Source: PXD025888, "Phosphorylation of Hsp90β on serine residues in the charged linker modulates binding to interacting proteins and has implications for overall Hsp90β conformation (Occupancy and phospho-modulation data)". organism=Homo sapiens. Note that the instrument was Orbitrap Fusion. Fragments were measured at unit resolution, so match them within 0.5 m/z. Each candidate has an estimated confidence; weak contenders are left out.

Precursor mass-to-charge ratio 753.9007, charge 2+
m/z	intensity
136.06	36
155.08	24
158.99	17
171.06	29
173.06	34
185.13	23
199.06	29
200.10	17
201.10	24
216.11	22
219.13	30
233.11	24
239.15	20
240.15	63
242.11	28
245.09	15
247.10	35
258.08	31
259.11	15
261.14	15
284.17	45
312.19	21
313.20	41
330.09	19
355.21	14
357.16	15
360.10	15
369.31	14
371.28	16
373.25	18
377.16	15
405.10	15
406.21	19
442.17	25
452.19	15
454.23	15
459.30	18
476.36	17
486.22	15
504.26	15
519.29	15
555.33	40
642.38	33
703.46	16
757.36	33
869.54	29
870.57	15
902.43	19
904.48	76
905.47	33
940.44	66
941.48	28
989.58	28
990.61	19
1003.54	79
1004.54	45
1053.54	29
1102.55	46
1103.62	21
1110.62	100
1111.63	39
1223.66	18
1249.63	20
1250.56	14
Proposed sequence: GSIFVVFDSIESAK[Label:13C(6)15N(2)]
Match confidence: 99%
Modifications: a heavy SILAC label on K14 | Monoisotopic mass: 1505.7857 Da | Cleavages seen: 10 of 13 | Species: Homo sapiens | Neutral mass: 1505.787 Da | Order taken from the database: G1-I3, S12-A13
Annotated peaks: 155.08 -> y1, 313.20 -> y3, 442.17 -> y4, 555.33 -> y5, 642.38 -> y6, 757.36 -> y7, 904.48 -> y8, 1003.54 -> y9, 1102.55 -> y10, 1249.63 -> y11, 258.08 -> b3, 405.10 -> b4, 504.26 -> b5, 240.15 -> b3-H2O, 486.22 -> b5-H2O, 377.16 -> a4, 476.36 -> a5, 905.47 -> y8 13C, 1004.54 -> y9 13C, 1103.62 -> y10 13C, 1250.56 -> y11 13C